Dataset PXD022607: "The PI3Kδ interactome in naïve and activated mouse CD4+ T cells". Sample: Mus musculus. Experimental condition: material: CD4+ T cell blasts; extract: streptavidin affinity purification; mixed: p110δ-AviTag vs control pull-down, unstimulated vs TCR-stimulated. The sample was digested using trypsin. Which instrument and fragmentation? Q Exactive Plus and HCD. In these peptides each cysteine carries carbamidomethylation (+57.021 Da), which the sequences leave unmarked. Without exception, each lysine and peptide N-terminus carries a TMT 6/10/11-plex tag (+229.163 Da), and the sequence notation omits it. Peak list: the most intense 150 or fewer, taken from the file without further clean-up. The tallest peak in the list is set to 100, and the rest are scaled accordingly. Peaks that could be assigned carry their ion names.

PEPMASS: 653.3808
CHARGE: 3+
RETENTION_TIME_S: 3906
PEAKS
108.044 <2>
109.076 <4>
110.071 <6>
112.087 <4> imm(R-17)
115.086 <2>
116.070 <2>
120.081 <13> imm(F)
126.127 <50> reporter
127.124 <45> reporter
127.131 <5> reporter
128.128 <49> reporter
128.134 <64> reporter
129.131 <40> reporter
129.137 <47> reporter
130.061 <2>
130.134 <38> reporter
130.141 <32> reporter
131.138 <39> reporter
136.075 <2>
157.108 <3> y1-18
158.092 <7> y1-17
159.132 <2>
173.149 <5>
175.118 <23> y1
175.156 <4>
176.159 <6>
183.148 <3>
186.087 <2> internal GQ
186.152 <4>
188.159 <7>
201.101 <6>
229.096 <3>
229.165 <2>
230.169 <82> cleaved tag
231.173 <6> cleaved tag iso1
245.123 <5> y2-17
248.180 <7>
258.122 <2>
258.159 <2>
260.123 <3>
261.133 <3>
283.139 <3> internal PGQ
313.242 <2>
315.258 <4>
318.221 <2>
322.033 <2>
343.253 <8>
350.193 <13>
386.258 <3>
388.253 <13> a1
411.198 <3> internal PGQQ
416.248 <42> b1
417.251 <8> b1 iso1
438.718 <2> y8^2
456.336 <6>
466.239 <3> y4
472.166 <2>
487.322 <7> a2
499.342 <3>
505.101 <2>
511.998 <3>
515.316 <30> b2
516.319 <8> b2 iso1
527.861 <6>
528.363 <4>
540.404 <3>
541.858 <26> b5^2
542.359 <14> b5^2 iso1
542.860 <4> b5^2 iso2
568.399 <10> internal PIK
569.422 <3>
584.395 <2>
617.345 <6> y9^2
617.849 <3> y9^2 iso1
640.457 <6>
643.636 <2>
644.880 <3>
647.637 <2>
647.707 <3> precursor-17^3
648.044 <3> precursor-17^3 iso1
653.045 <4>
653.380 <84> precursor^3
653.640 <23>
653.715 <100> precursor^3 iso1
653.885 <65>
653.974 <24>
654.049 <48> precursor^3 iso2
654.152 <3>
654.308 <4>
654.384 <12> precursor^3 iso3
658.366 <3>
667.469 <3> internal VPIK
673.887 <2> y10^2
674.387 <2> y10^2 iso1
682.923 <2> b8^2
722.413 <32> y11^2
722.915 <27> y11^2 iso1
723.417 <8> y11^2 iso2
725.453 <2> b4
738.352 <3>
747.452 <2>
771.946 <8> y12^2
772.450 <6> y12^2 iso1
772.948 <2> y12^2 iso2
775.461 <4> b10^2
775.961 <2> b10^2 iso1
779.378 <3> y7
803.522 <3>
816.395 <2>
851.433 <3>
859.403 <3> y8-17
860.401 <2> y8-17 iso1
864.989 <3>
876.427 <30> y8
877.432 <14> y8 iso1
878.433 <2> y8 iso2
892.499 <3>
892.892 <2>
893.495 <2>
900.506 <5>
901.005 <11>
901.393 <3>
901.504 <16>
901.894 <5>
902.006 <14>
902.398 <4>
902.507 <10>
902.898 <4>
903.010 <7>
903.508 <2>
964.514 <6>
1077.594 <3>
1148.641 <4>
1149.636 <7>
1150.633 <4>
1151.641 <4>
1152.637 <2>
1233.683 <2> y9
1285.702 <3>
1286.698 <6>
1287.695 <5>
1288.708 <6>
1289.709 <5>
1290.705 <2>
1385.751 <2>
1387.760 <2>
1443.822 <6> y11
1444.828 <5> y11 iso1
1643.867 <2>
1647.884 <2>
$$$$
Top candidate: WVPIKPGQQGFSR
Assignment confidence: 0.99
PTMs: only the fixed ones; Formula: C86[13C]8H146N22[15N]2O21; Calculated monoisotopic mass: 1957.1303 Da; Error: -5.0 ppm; Explained intensity: 72%; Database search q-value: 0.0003; From protein: Ena/VASP-like protein (Evl, P70429); Position in protein: 23-35